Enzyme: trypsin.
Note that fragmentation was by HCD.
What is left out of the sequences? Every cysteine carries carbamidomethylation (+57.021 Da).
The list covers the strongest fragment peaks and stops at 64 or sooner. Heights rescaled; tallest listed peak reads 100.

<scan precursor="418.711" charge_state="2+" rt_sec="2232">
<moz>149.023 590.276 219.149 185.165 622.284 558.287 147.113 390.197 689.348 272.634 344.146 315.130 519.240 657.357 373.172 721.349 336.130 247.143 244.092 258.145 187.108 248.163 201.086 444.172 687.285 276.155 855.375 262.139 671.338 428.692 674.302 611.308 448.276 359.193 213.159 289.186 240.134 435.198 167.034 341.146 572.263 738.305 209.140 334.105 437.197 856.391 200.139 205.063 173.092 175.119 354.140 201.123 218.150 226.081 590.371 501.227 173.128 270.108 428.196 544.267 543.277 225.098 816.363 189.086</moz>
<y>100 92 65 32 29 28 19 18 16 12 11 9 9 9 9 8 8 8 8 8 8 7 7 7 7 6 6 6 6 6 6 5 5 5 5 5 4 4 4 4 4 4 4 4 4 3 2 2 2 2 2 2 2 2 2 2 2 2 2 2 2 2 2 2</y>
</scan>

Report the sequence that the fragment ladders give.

The uncharged mass of the precursor at m/z 418.711 (2+) is 835.407 Da.

y series, C-terminal residue first, counted from water plus a proton (19.018):
y1 147.113: +128.095 = K
y2 276.155: +129.042 = E
y3 390.197: +114.042 = N
y4 519.240: +129.043 = E
y5 590.276: +71.036 = A
y6 689.348: +99.072 = V
What remains between the final y ion and the whole peptide (MH+)? 147.07 = F

The peptide matched here is FVAENEK; its mass is calculated as 835.408 Da.

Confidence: 99%
Fragment annotation: 147.113 (y1), 219.149 (a2), 247.143 (b2), 258.145 (y2-H2O), 276.155 (y2), 315.130 (internal-AEN), 373.172 (y3-NH3), 390.197 (y3), 444.172 (internal-AENE), 501.227 (y4-H2O), 519.240 (y4), 572.263 (y5-H2O), 590.276 (y5), 671.338 (y6-H2O), 689.348 (y6)